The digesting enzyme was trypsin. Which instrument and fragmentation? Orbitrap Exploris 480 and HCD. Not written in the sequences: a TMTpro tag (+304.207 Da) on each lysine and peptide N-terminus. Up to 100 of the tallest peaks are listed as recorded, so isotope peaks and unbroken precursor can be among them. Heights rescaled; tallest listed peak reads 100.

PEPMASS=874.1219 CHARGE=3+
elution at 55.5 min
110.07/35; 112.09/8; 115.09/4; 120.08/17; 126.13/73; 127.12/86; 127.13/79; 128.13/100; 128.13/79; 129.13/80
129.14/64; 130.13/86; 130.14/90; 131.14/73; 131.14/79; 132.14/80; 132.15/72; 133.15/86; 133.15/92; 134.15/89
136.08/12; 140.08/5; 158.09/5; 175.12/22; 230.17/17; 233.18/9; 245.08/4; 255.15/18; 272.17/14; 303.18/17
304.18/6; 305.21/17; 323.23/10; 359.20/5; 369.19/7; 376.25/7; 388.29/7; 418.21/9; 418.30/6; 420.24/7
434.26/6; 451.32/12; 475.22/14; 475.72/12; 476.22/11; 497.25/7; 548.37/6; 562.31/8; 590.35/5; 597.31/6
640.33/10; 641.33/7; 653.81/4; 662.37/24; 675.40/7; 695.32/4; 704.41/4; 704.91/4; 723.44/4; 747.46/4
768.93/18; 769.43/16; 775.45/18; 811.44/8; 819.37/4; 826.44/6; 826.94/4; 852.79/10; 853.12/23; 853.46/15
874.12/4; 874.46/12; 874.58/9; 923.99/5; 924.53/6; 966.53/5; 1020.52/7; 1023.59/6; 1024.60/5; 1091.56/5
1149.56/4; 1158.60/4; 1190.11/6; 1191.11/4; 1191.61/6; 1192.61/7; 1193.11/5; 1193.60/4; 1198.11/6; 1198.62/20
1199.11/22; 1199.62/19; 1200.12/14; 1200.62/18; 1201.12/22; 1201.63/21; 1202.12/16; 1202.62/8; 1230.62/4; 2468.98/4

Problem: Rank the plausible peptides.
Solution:
  AGELTEDEVERVITIM(ox)QNPR (prob. 99%)

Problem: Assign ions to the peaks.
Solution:
112.09  R-NH3 immonium
126.13  tag reporter
127.12  tag reporter
127.13  tag reporter
128.13  tag reporter
128.13  tag reporter
129.13  tag reporter
129.14  tag reporter
130.13  tag reporter
130.14  tag reporter
131.14  tag reporter
131.14  tag reporter
132.14  tag reporter
132.15  tag reporter
133.15  tag reporter
133.15  tag reporter
134.15  tag reporter
158.09  y1-NH3
175.12  y1
255.15  y2-NH3
272.17  y2
305.21  intact tag
369.19  y3-NH3
376.25  b1
497.25  y4-NH3
562.31  b3
597.31  y5-CH4SO
675.40  b4
811.44  y7-CH4SO
852.79  precursor-CH4SO^3
853.12  precursor-CH4SO^3 M+1
853.46  precursor-CH4SO^3 M+2
874.12  precursor^3
874.46  precursor^3 M+1
923.99  b14^2
1020.52  b7
1023.59  y9-CH4SO
1024.60  y9-CH4SO M+1
1149.56  b8
1230.62  b9-H2O

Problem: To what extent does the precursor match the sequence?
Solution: Theory gives m/z 874.1239; the error is then -2.3 ppm.

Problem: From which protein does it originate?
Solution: Small ribosomal subunit protein uS13 (RPS18, P62269), residues 56 to 75.